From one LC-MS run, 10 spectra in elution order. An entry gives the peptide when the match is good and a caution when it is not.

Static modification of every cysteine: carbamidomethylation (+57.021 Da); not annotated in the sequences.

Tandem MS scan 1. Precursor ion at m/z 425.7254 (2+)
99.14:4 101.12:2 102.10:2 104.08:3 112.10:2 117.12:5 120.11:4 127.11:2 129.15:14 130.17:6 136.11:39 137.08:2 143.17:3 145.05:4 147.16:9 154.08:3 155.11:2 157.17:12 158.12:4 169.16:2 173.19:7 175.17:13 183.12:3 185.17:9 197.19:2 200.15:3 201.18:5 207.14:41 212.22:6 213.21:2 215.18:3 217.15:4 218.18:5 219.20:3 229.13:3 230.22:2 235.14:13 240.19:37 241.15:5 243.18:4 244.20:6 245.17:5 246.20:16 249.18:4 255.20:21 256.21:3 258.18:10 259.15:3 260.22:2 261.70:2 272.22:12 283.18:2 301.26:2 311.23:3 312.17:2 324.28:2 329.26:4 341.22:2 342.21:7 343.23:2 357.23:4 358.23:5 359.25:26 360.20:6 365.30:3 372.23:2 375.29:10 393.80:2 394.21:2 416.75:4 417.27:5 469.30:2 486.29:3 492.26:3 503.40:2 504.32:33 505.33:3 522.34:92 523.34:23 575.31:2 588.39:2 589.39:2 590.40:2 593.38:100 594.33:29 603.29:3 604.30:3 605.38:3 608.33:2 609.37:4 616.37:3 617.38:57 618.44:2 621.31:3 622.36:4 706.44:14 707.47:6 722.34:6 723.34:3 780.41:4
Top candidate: GSLAYSPR [99%]
Matched peaks: 175.17 y1+ | 272.22 y2+ | 359.25 y3+ | 522.34 y4+ | 593.38 y5+ | 706.44 y6+ | 145.05 b2+ | 258.18 b3+ | 329.26 b4+ | 492.26 b5+ | 157.17 y1-H2O+ | 255.20 y2-NH3+ | 341.22 y3-H2O+ | 342.21 y3-NH3+ | 575.31 y5-H2O+ | 127.11 b2-H2O+ | 240.19 b3-H2O+ | 311.23 b4-H2O+ | 117.12 a2+ | 136.11 imm. Y | 360.20 y3+ isotope | 523.34 y4+ isotope | 594.33 y5+ isotope | 707.47 y6+ isotope

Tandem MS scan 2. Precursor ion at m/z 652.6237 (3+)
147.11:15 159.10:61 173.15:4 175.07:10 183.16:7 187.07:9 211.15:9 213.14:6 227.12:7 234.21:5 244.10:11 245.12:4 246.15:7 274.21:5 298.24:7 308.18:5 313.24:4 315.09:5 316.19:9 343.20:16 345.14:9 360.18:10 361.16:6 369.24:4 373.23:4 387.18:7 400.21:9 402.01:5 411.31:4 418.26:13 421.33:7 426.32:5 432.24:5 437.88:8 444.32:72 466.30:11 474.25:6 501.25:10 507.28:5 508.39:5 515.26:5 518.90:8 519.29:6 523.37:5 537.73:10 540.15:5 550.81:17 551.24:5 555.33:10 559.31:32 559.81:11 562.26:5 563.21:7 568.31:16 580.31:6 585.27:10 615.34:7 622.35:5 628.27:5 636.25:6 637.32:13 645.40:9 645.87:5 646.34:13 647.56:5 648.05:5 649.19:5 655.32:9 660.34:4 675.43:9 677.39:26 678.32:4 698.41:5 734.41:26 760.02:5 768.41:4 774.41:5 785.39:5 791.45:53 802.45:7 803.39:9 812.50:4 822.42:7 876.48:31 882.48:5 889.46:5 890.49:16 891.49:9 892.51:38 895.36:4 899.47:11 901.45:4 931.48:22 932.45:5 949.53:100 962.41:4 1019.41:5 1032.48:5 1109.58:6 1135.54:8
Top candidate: QTSYDEYYNTELHHR [60%]
Matched peaks: 175.07 y1+ | 562.26 y4+ | 159.10 b3++ | 444.32 b7++ | 774.41 y6-H2O+ | 213.14 b2-NH3+

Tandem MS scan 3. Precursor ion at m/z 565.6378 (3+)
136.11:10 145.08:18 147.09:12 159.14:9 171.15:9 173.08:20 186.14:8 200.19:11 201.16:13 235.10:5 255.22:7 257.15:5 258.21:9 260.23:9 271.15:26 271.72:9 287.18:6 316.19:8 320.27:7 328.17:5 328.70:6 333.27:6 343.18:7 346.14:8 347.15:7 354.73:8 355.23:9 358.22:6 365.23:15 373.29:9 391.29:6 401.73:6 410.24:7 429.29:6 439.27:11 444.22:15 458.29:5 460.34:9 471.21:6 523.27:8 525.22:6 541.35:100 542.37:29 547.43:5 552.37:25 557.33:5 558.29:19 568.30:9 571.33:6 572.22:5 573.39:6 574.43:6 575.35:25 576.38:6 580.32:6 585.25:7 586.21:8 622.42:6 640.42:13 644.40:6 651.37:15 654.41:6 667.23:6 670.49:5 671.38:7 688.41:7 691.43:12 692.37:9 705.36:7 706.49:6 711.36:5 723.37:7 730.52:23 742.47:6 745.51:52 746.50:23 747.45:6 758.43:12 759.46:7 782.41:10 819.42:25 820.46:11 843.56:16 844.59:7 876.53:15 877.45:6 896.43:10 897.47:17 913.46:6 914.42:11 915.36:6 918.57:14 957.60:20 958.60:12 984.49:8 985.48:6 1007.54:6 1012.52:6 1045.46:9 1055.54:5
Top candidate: NLHPTQQMGISDLLK [99%]
Matched peaks: 147.09 y1+ | 260.23 y2+ | 373.29 y3+ | 575.35 y5+ | 688.41 y6+ | 745.51 y7+ | 876.53 y8+ | 365.23 b3+ | 691.43 b6+ | 346.14 b6++ | 819.42 b7+ | 410.24 b7++ | 1007.54 b9+ | 557.33 y5-H2O+ | 670.49 y6-H2O+ | 671.38 y6-NH3+ | 200.19 a2+ | 576.38 y5+ isotope | 746.50 y7+ isotope | 820.46 b7+ isotope | 877.45 y8+ isotope

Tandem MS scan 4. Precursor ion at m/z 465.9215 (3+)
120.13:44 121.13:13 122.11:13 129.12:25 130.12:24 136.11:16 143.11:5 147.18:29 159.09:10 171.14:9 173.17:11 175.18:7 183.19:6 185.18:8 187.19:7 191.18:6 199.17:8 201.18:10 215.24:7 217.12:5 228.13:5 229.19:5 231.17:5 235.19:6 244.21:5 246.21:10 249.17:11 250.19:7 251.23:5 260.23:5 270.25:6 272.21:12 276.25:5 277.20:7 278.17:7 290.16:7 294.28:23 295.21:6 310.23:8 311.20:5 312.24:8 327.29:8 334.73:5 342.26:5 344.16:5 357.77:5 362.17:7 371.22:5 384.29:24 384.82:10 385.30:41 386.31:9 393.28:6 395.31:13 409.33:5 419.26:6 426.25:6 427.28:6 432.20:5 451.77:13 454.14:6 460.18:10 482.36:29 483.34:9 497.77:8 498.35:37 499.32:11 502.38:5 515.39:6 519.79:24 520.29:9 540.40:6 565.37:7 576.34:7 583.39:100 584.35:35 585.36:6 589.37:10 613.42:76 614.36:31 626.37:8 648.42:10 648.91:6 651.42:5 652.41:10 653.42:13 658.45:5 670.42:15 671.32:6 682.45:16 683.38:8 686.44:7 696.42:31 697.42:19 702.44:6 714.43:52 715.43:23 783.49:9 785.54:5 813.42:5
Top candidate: RLDLDTVTSTFK [99%]
Matched peaks: 147.18 y1+ | 294.28 y2+ | 395.31 y3+ | 482.36 y4+ | 583.39 y5+ | 682.45 y6+ | 783.49 y7+ | 270.25 b2+ | 385.30 b3+ | 498.35 b4+ | 613.42 b5+ | 714.43 b6+ | 357.77 b6++ | 813.42 b7+ | 276.25 y2-H2O+ | 277.20 y2-NH3+ | 565.37 y5-H2O+ | 696.42 b6-H2O+ | 129.12 a1+ or y1-H2O+ | 460.18 prec-H2O+++ | 120.13 imm. F | 386.31 b3+ isotope | 483.34 y4+ isotope | 499.32 b4+ isotope | 584.35 y5+ isotope | 614.36 b5+ isotope | 683.38 y6+ isotope | 715.43 b6+ isotope

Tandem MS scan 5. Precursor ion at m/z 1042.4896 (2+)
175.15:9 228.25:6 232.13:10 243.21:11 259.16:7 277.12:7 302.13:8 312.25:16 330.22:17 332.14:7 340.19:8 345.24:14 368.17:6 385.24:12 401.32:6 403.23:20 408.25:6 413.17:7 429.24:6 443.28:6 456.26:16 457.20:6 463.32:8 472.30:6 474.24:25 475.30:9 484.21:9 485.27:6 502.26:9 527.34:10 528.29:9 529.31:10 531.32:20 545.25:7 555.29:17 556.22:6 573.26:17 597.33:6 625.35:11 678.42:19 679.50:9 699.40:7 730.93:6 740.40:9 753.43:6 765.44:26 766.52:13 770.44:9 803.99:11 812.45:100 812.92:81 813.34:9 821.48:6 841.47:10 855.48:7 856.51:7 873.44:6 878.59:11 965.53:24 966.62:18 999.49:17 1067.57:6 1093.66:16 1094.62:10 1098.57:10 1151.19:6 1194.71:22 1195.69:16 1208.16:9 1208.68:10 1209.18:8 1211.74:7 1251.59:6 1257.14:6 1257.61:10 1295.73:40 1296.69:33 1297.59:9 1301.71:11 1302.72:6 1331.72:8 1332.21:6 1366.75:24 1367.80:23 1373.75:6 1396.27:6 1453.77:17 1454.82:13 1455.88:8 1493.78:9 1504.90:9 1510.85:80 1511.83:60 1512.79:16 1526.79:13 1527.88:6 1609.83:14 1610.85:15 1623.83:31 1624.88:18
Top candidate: IESMPPSMLVSATYDNNSK [98%]
Matched peaks: 740.40 y6+ | 841.47 y7+ | 999.49 y9+ | 1098.57 y10+ | 1211.74 y11+ | 1526.79 y14+ | 1623.83 y15+ | 812.45 y15++ | 243.21 b2+ | 330.22 b3+ | 873.44 b8+ | 312.25 b3-H2O+ | 443.28 b4-H2O+ | 855.48 b8-H2O+ | 1067.57 b10-H2O+ | 302.13 a3+ | 1527.88 y14+ isotope | 1624.88 y15+ isotope

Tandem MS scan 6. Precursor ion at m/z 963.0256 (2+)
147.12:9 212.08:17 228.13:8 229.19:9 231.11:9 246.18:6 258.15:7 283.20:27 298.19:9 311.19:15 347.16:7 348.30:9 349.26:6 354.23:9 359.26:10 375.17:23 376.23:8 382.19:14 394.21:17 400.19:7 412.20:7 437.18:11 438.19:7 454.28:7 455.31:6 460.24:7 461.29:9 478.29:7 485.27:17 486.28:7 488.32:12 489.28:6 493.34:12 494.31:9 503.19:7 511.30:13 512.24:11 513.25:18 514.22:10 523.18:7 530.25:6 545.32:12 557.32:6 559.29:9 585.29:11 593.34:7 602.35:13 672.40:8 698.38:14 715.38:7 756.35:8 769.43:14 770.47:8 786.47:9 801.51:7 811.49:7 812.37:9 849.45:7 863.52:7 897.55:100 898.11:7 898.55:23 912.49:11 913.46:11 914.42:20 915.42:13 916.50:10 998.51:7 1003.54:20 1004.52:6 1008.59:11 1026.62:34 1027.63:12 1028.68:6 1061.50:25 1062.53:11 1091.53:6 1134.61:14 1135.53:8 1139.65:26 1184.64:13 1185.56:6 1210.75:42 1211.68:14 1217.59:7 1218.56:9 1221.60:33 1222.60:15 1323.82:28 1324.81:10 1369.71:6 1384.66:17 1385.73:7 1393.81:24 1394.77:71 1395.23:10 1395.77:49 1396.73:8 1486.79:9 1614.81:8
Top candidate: LNPNYIAIEPPELIGSGK [99%]
Matched peaks: 147.12 y1+ | 348.30 y4+ | 461.29 y5+ | 897.55 y9+ | 1026.62 y10+ | 1139.65 y11+ | 1210.75 y12+ | 1323.82 y13+ | 1486.79 y14+ | 849.45 y16++ | 228.13 b2+ | 602.35 b5+ | 715.38 b6+ | 786.47 b7+ | 557.32 y6-NH3+ | 1008.59 y10-H2O+ | 585.29 b5-NH3+ | 698.38 b6-NH3+ | 769.43 b7-NH3+ | 770.47 b7-NH3+ isotope | 1027.63 y10+ isotope | 1211.68 y12+ isotope | 1324.81 y13+ isotope

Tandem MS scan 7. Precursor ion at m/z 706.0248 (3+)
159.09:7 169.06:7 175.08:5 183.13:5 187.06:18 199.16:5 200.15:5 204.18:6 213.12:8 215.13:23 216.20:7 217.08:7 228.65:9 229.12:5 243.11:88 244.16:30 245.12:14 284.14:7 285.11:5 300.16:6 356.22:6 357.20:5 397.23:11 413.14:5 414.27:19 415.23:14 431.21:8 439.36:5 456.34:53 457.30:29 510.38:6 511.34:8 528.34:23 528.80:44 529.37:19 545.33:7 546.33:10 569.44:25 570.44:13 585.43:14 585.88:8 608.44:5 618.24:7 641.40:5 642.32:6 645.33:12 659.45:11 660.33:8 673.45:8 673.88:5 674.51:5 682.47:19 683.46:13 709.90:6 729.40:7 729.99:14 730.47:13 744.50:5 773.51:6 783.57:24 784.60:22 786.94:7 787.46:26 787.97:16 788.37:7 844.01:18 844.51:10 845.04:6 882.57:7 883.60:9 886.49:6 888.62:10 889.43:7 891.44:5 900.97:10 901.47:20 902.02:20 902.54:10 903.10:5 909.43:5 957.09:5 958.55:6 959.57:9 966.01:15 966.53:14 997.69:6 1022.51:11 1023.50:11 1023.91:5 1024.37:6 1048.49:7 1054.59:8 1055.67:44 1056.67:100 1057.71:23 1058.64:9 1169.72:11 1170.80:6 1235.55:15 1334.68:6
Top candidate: NAGITVVFNRCMLAEHQR [90%]
Matched peaks: 175.08 y1+ | 569.44 y4+ | 966.01 y16++ | 243.11 b3+ | 356.22 b4+ | 682.47 b12++ | 169.06 b2-NH3+ | 1054.59 b10-H2O+ | 673.45 b12-H2O++ | 729.99 b13-H2O++ | 215.13 a3+

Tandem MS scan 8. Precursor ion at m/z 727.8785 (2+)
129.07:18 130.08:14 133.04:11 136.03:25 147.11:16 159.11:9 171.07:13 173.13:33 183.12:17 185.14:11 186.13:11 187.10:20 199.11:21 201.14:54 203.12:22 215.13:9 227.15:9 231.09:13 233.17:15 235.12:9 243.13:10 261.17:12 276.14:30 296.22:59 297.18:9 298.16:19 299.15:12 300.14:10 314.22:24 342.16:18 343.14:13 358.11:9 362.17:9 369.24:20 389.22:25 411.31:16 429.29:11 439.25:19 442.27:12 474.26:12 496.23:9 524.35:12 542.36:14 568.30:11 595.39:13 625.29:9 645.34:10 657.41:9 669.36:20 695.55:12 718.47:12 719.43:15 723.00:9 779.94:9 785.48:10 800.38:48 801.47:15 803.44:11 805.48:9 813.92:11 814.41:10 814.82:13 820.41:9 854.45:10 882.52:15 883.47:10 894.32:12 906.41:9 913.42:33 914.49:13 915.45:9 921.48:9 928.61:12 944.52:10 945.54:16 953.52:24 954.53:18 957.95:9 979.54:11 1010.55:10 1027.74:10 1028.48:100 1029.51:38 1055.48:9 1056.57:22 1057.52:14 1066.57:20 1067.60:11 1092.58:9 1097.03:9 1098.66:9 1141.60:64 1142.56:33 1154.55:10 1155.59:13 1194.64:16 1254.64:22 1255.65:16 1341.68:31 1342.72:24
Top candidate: ISLLDIMTEYEK [99%]
Matched peaks: 147.11 y1+ | 276.14 y2+ | 439.25 y3+ | 568.30 y4+ | 669.36 y5+ | 800.38 y6+ | 913.42 y7+ | 1028.48 y8+ | 1141.60 y9+ | 1254.64 y10+ | 1341.68 y11+ | 201.14 b2+ | 314.22 b3+ | 542.36 b5+ | 129.07 y1-H2O+ | 183.12 b2-H2O+ | 296.22 b3-H2O+ | 524.35 b5-H2O+ | 173.13 a2+ | 136.03 imm. Y | 801.47 y6+ isotope | 914.49 y7+ isotope | 1029.51 y8+ isotope | 1142.56 y9+ isotope | 1255.65 y10+ isotope | 1342.72 y11+ isotope

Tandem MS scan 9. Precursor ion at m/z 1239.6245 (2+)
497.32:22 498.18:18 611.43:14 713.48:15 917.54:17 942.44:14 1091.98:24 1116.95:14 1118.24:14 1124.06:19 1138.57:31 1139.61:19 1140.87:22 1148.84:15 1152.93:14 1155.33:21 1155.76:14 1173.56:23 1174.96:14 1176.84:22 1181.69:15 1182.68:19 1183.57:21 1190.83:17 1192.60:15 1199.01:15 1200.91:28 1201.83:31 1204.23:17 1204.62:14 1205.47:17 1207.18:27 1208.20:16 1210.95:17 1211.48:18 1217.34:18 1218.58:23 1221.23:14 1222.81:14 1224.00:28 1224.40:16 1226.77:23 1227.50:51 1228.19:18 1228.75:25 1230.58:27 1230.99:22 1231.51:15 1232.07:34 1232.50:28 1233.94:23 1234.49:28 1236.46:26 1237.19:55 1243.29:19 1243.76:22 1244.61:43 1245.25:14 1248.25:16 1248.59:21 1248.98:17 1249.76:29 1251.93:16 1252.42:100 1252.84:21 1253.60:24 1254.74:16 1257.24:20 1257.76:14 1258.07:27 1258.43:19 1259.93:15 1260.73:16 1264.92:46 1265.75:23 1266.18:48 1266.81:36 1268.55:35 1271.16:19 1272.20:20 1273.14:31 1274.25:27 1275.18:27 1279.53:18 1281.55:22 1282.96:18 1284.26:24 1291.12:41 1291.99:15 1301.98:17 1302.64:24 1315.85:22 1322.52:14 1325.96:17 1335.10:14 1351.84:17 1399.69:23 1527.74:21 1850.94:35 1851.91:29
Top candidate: QTGIDLPIIQFNPVGDTMESFR [90%]
Matched peaks: 942.44 y8+ | 1138.57 y10+ | 1252.42 y11+ | 1399.69 y12+ | 1527.74 y13+ | 1850.94 y16+ | 1226.77 b11+ | 497.32 b5-H2O+ | 611.43 b6-NH3+ | 1230.58 prec-H2O++ | 1139.61 y10+ isotope | 1851.91 y16+ isotope

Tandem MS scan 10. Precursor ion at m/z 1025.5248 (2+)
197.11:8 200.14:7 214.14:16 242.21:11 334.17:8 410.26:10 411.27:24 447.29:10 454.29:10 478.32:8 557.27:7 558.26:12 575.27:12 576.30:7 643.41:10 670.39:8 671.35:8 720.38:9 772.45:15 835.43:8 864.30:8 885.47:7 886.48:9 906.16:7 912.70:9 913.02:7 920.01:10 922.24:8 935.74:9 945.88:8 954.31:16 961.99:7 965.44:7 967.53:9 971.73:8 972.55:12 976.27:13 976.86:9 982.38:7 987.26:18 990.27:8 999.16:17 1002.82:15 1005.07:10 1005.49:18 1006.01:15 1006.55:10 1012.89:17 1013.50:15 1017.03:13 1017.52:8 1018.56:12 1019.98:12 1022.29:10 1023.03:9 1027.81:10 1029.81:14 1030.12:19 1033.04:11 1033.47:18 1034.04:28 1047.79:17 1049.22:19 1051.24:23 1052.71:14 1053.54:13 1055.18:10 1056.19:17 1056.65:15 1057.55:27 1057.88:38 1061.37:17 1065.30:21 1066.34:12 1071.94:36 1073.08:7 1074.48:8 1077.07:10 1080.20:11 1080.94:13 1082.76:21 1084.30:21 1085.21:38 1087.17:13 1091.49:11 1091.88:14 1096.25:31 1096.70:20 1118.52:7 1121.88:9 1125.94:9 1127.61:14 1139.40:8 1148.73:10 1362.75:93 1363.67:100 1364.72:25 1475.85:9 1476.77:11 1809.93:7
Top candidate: QIADFLPFLGLDIESEDK [99%]
Matched peaks: 478.32 y4+ | 720.38 y6+ | 835.43 y7+ | 1005.49 y9+ | 1118.52 y10+ | 1362.75 y12+ | 1475.85 y13+ | 961.99 y17++ | 242.21 b2+ | 575.27 b5+ | 410.26 b4-H2O+ | 411.27 b4-NH3+ | 557.27 b5-H2O+ | 558.26 b5-NH3+ | 670.39 b6-H2O+ | 214.14 a2+

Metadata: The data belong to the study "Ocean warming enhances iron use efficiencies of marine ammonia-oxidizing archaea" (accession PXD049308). The sample under study is from Nitrosopumilus maritimus SCM1. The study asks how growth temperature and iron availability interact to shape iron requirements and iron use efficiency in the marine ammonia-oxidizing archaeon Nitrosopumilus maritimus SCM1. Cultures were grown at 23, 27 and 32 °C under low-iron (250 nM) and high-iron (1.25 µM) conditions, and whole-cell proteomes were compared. Sample conditions: strain: SCM1; material: whole cells; medium: trace metal clean medium with 1 mM ammonia. Protease used: trypsin. Tandem mass spectra were obtained on Orbitrap Fusion. Fragment masses are of low resolution, good to about 0.5 m/z.